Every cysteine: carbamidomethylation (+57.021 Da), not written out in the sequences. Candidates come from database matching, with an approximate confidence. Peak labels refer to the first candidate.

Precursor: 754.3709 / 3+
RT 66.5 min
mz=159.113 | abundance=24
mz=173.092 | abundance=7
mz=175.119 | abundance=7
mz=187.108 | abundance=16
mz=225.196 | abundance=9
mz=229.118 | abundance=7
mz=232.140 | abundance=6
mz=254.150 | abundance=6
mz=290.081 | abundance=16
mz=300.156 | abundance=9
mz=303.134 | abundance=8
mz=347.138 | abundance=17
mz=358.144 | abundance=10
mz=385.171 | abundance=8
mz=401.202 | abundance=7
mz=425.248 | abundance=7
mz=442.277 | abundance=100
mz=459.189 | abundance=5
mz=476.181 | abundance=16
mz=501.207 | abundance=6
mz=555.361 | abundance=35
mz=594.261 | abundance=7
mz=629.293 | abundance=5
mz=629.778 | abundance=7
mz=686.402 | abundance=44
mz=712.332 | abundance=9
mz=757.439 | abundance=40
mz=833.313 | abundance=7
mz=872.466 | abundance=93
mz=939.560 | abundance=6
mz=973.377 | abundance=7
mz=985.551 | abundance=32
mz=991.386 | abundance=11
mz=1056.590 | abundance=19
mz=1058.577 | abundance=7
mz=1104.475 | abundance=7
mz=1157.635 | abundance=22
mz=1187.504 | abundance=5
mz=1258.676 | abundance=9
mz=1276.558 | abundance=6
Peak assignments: 159.113 [a2], 173.092 [internal TA], 175.119 [y1], 187.108 [b2], 229.118 [internal ID], 232.140 [y2], 290.081 [internal CE], 300.156 [internal AID], 347.138 [b3], 358.144 [internal EPM], 401.202 [internal Q[Deamidated]TGI], 425.248 [y4-NH3], 442.277 [y4], 459.189 [internal PMQ[Deamidated]T], 476.181 [b4], 555.361 [y5], 629.293 [internal PMQ[Deamidated]TGI], 686.402 [y6], 757.439 [y7], 833.313 [b7], 872.466 [y8], 973.377 [b9-H2O], 985.551 [y9], 991.386 [b9], 1056.590 [y10], 1104.475 [b10], 1157.635 [y11], 1187.504 [b11-H2O], 1276.558 [b12]
Sequence: SVCEPMQ[Deamidated]TGITAIDAMIPIGR (strong)
Modified residues: deamidation on Q7
Formula: C95H161N25O32S3
Monoisotopic mass: 2260.0902 Da
Precursor mass error: +0.3 ppm
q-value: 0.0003
Protein: ATP synthase subunit alpha (atpA, P27179)
Position in protein: 142-162
Taxon: Synechocystis sp.
Residues whose order the peaks leave open: S1-V2, P5-Q7, T8-G9, P18-I19

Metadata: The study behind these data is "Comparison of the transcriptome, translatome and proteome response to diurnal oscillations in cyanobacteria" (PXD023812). This sample is of Synechocystis sp. PCC 6803 substr. GT-I origin. Sample details: strain: PCC 6803 substrain GT-I; material: cells; medium: BG-11; setting: turbidostat photobioreactor, artificial day-night light regime, 7% CO2. The proteins underwent trypsin digestion. These are HCD spectra acquired on Q Exactive HF.